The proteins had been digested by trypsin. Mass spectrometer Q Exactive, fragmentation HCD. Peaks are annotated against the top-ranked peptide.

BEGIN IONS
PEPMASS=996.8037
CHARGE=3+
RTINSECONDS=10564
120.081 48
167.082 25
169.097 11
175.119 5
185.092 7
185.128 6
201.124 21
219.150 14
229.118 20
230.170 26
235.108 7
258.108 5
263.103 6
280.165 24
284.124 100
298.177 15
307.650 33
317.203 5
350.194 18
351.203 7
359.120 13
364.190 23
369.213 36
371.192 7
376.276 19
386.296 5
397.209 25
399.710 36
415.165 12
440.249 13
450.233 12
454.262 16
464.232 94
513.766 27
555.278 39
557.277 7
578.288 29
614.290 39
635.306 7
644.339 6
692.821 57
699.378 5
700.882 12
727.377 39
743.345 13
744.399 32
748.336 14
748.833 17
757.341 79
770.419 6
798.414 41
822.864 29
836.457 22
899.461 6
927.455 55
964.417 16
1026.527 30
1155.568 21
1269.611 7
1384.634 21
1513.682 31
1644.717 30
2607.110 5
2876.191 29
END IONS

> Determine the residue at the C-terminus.
Glutamate (E)

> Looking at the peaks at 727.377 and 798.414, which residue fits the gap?
The step is 71.037; alanine (A) has residue mass 71.037 and matches it.

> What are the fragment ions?
| m/z | ion |
|---|---|
| 120.08 | immonium F |
| 167.08 | internal-PS-H2O |
| 169.10 | internal-PA |
| 185.09 | internal-PS |
| 185.13 | internal-IA |
| 201.12 | internal-SL |
| 229.12 | y2-H2O |
| 230.17 | tag ion |
| 235.11 | internal-DF-CO |
| 258.11 | internal-AAD |
| 263.10 | internal-DF |
| 280.17 | internal-LPS-H2O |
| 284.12 | internal-PAD |
| 298.18 | internal-LPS |
| 307.65 | b3++ |
| 317.20 | b1 |
| 359.12 | internal-END |
| 364.19 | b4++ |
| 369.21 | internal-PSLA |
| 371.19 | internal-LAAD |
| 397.21 | internal-PADL |
| 399.71 | b5++ |
| 415.17 | internal-MPAD |
| 440.25 | internal-PSLAA |
| 454.26 | b2 |
| 464.23 | b6++ |
| 513.77 | b7++ |
| 555.28 | internal-PSLAAD |
| 578.29 | b8++ |
| 614.29 | b3 |
| 635.31 | b9++ |
| 692.82 | b10++ |
| 699.38 | a4 |
| 727.38 | b4 |
| 748.34 | b11-H2O++ |
| 748.83 | b11-NH3++ |
| 757.34 | b11++ |
| 770.42 | a5 |
| 798.41 | b5 |
| 822.86 | b12++ |
| 899.46 | a6 |
| 927.46 | b6 |
| 964.42 | b15++ |
| 1026.53 | b7 |
| 1155.57 | b8 |
| 1269.61 | b9 |
| 1384.63 | b10 |
| 1513.68 | b11 |
| 1644.72 | b12 |

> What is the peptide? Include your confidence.
[TMT6plex]-SHC[Carbamidomethyl]IAEVENDEMPADLPSLAADFVE
Confidence: very likely, 90%

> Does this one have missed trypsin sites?
The peptide contains none.

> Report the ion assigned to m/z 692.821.
m/z 692.821 represents b10++, namely the first 10 residues (SHCIAEVEND), charge 2+.

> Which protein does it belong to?
Albumin (ALB, P02768), residues 311 to 335.

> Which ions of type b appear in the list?
b1, b2, b3, b4, b5, b6, b7, b8, b9, b10, b11, b12 and b15.